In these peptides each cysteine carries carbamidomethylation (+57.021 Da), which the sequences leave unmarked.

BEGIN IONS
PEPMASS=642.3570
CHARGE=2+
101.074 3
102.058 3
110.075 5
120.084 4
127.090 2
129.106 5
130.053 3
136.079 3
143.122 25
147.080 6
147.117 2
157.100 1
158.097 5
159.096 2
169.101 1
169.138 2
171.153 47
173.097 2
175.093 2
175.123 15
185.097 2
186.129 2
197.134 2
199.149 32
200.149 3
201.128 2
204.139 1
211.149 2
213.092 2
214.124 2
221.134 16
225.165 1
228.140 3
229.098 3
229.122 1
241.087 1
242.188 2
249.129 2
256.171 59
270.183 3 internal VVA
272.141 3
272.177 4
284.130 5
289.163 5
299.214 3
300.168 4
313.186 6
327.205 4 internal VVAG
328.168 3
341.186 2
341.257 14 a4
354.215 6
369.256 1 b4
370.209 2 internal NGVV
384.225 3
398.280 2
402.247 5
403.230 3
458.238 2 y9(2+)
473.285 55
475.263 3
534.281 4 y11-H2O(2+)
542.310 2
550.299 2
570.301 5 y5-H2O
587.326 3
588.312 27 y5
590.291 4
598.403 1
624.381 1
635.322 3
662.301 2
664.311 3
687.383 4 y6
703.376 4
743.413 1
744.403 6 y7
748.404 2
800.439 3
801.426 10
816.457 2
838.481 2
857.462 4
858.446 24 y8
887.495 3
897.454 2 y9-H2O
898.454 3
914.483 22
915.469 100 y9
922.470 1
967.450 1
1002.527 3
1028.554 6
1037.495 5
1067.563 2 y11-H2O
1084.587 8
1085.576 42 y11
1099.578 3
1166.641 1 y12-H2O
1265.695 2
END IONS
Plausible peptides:
* VVVAGNGVVDAQR [0.95]
Bonds covered: 6 of 12
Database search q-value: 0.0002
Source protein: Linear gramicidin synthase subunit B (lgrB3, A0ABY3YWC8)
Precursor neutral mass: 1282.699 Da

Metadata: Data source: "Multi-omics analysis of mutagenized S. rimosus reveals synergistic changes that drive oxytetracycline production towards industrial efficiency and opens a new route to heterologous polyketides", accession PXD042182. The sample comes from Streptomyces rimosus subsp. rimosus. The proteins had been digested by trypsin. Spectra from Q Exactive HF. Where isotope peaks gave a fragment's charge, it was converted to its singly charged m/z.